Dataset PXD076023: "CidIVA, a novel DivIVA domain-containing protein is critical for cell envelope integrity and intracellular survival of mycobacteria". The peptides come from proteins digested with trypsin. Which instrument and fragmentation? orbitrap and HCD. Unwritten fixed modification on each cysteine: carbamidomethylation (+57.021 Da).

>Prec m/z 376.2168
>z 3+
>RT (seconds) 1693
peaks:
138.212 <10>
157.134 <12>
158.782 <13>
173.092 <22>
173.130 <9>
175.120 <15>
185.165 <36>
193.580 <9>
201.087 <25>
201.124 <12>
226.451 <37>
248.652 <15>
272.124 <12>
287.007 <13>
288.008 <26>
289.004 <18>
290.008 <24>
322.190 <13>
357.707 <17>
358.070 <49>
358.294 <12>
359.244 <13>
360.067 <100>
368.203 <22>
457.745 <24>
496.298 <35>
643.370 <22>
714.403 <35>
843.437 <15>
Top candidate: VIAEAFHIAR
Confidence in the match: 99%
Also possible: none found
Elemental formula: C52H83N15O13
Cleavages seen: 7 of 9
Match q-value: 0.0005
Order taken from the database: V1-I2, I8-A9
Identified fragments:
- y1, 175.12
- y3, 359.24
- y4, 496.30
- y4 2+, 248.65
- y5, 643.37
- y5 2+, 322.19
- y6, 714.40
- y6 2+, 357.71
- y7, 843.44
- y8 2+, 457.75
- a2, 185.17
- internal-AEA, 272.12